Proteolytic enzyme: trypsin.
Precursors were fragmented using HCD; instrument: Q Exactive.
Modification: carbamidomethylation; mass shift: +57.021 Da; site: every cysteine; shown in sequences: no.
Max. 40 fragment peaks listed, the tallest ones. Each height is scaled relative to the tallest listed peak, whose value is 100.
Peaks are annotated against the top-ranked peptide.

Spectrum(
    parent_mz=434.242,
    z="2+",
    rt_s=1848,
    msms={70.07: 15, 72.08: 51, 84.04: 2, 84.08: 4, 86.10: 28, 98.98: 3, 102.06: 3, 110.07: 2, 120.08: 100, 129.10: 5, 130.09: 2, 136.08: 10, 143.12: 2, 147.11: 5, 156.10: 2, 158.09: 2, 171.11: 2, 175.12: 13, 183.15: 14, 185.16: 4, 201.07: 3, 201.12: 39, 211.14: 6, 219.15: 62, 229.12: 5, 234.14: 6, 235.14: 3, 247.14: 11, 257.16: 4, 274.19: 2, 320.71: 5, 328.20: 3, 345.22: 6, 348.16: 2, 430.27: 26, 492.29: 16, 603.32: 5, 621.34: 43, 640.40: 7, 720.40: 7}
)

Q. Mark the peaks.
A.
175.12	y(1)
274.19	y(2)
345.22	y(3)
492.29	y(4)
621.34	y(5)
720.40	y(6)
247.14	b(2)
158.09	y(1)-NH3
257.16	y(2)-NH3
328.20	y(3)-NH3
219.15	a(2)
143.12	AV-CO internal
171.11	AV internal
201.12	VQ(+0.98)-CO internal
229.12	VQ(+0.98) internal
348.16	Q(+0.98)FA internal
72.08	imm(V)
120.08	imm(F)

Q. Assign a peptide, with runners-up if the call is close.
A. FVQ(+0.98)FAVR
Certainty: 99%

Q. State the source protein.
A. Iron-containing alcohol dehydrogenase (Cthe_0101, A3DBL3, Acetivibrio thermocellus), residues 304 to 310.

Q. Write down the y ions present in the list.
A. y1, y2, y3, y4, y5 and y6.

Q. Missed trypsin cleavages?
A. There are none.

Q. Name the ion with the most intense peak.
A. The m/z 120.08 peak is imm(F), meaning the immonium ion of phenylalanine.